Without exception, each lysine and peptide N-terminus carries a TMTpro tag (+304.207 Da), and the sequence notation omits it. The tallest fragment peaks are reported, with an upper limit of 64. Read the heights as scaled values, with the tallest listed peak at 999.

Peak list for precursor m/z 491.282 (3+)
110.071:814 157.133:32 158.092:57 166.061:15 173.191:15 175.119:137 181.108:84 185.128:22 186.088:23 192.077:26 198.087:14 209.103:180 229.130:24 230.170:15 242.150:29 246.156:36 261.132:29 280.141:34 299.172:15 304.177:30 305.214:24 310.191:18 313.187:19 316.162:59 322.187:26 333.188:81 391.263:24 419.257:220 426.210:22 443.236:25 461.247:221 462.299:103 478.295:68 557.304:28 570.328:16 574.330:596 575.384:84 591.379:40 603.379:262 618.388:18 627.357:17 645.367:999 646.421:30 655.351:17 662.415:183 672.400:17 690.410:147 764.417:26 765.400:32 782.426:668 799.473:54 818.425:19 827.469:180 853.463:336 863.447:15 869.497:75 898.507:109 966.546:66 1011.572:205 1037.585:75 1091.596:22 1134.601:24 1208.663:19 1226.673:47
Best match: none found

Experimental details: Sample organism: Mus musculus. Proteomic atlas of aging across eight mouse tissues (aorta, brain, heart, kidney, liver, lung, gastrocnemius muscle, abdominal skin) from male mice aged 6, 15, 24 and 30 months, with 4 biological replicates per age. Whole-tissue lysates and, for five tissues, a low-soluble protein-enriched fraction were analysed with TMT16plex labelling, so each multiplexed run combines all ages. The sample: strain: C57BL/6J; genotype: wild type; mixed in run: ages 6, 15, 24 and 30 months. Protein digestion was performed with trypsin. The measurements were made on Orbitrap Fusion Lumos.